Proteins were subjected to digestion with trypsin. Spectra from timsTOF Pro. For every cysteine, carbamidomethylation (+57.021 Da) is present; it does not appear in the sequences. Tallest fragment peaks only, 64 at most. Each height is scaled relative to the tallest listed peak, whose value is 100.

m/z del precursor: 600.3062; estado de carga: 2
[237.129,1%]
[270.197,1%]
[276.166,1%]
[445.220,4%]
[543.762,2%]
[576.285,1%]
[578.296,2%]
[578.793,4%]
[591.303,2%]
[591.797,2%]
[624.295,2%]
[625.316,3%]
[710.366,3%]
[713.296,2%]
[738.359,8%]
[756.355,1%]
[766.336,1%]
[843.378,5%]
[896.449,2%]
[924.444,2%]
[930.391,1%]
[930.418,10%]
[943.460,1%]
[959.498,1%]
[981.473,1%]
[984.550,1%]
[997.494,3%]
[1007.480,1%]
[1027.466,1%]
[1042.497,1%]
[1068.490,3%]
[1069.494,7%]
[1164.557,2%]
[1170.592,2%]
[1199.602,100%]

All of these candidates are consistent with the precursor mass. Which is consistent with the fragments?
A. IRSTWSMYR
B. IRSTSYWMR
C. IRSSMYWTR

C, that is, IRSSMYWTR. Matched b and y fragment ions: 4 for A, 4 for B and 9 for C.

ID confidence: 99%
Peak labels:
m/z 1199.602: precursor
m/z 930.418: y7
m/z 738.359: b6
m/z 1069.494: y8-NH3
m/z 843.378: y6
m/z 445.220: y3-NH3
m/z 625.316: y4
m/z 1068.490: y8-H2O
m/z 710.366: a6
m/z 924.444: b7
m/z 591.303: precursor-H2O^2
m/z 543.762: y8^2
m/z 896.449: a7
m/z 591.797: precursor-NH3^2
m/z 270.197: b2
m/z 756.355: y5
m/z 276.166: y2
m/z 1007.480: b8-H2O